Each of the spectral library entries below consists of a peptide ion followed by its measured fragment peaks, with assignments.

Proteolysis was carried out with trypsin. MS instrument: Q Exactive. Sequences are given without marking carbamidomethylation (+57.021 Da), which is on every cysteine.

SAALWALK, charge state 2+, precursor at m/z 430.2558
mz 60.045 intens 14 <a1>
mz 72.081 intens 3
mz 75.000 intens 5
mz 84.081 intens 3 <imm. K-NH3>
mz 86.097 intens 13 <imm. L/I>
mz 87.056 intens 7
mz 98.985 intens 83
mz 102.128 intens 3
mz 109.076 intens 5
mz 115.087 intens 3 <int. AA-CO>
mz 120.081 intens 13
mz 129.102 intens 6 <y1-H2O>
mz 130.087 intens 4 <y1-NH3>
mz 131.082 intens 100 <a2>
mz 143.082 intens 3 <int. AA>
mz 147.113 intens 11 <y1>
mz 157.134 intens 8 <int. AL-CO>
mz 159.077 intens 62 <b2>
mz 159.092 intens 9 <imm. W>
mz 185.093 intens 4
mz 185.129 intens 4 <int. AL>
mz 208.954 intens 41
mz 210.951 intens 18
mz 230.113 intens 17 <b3>
mz 258.124 intens 7 <int. WA>
mz 260.197 intens 12 <y2>
mz 318.922 intens 6
mz 320.920 intens 8
mz 331.234 intens 13 <y3>
mz 355.070 intens 7
mz 371.208 intens 16 <int. ALW>
mz 413.077 intens 4
mz 442.246 intens 13 <int. AALW>
mz 517.315 intens 24 <y4>
mz 555.330 intens 2
mz 598.299 intens 3
mz 630.399 intens 17 <y5>
mz 701.436 intens 48 <y6>
mz 713.321 intens 3
mz 772.473 intens 5 <y7>
Match probability: 99%

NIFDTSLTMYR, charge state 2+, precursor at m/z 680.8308
mz 102.055 intens 5
mz 110.072 intens 19
mz 120.081 intens 25 <imm. F>
mz 129.102 intens 7
mz 136.076 intens 53 <imm. Y>
mz 141.102 intens 6
mz 147.113 intens 3
mz 155.119 intens 9
mz 159.092 intens 6
mz 171.149 intens 7
mz 173.129 intens 6 <int. SL-CO>
mz 175.119 intens 8 <y1>
mz 178.086 intens 3
mz 183.113 intens 14 <int. SL-H2O>
mz 183.149 intens 5
mz 200.140 intens 100 <a2>
mz 201.123 intens 14 <int. SL>
mz 223.108 intens 10
mz 228.135 intens 24 <b2>
mz 229.118 intens 7
mz 251.103 intens 5
mz 263.102 intens 3 <int. FD>
mz 272.173 intens 16
mz 308.090 intens 40
mz 316.151 intens 5
mz 348.119 intens 4
mz 366.128 intens 8
mz 375.203 intens 4 <b3>
mz 514.297 intens 3
mz 570.269 intens 7 <y4>
mz 597.432 intens 4
mz 650.773 intens 4
mz 682.798 intens 5
mz 683.356 intens 6 <y5>
mz 701.286 intens 6
mz 770.385 intens 6 <y6>
mz 871.435 intens 20 <y7>
mz 986.460 intens 24 <y8>
mz 1133.532 intens 54 <y9>
mz 1224.677 intens 21
Match probability: 99%